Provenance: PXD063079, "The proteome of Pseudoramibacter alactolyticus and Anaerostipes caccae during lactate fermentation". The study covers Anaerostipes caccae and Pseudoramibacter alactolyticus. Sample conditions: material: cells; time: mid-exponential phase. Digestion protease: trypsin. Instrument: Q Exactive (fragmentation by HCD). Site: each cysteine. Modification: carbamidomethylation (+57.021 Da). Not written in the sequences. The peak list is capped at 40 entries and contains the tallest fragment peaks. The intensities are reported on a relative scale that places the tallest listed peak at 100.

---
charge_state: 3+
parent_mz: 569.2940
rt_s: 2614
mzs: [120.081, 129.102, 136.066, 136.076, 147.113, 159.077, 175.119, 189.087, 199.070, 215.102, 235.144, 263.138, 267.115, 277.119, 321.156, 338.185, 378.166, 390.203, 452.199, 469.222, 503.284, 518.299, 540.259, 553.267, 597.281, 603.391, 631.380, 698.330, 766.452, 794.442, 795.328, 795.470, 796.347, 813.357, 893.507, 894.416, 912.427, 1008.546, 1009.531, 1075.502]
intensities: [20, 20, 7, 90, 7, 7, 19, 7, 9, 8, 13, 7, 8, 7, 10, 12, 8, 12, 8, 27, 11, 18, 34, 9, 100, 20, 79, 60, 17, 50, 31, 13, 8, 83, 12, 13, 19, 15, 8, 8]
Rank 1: KLEFIYVDTGAMYR (near certain, 99%)
Modified residues: none; Precursor mass error: +3.3 ppm; Backbone bonds with an ion: 10 of 13; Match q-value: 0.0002; Protein's organism: Anaerostipes caccae; Neutral mass: 1704.860 Da
Fragment annotation: 120.081 = imm F | 136.076 = imm Y | 159.077 = int(TG) | 175.119 = y_1 | 215.102 = int(VD) | 235.144 = int(YV-CO) | 263.138 = int(YV) | 277.119 = int(EF) | 321.156 = y_2-NH3 | 338.185 = y_2 | 378.166 = int(YVD) | 390.203 = int(LEF) | 452.199 = y_3-NH3 | 469.222 = y_3 | 503.284 = int(LEFI) | 518.299 = b_4 | 540.259 = y_4 | 553.267 = int(EFIY) | 597.281 = y_5 | 603.391 = a_5 | 631.380 = b_5 | 698.330 = y_6 | 766.452 = a_6 | 794.442 = b_6 | 813.357 = y_7 | 893.507 = b_7 | 894.416 = y_8-H2O | 912.427 = y_8 | 1008.546 = b_8 | 1075.502 = y_9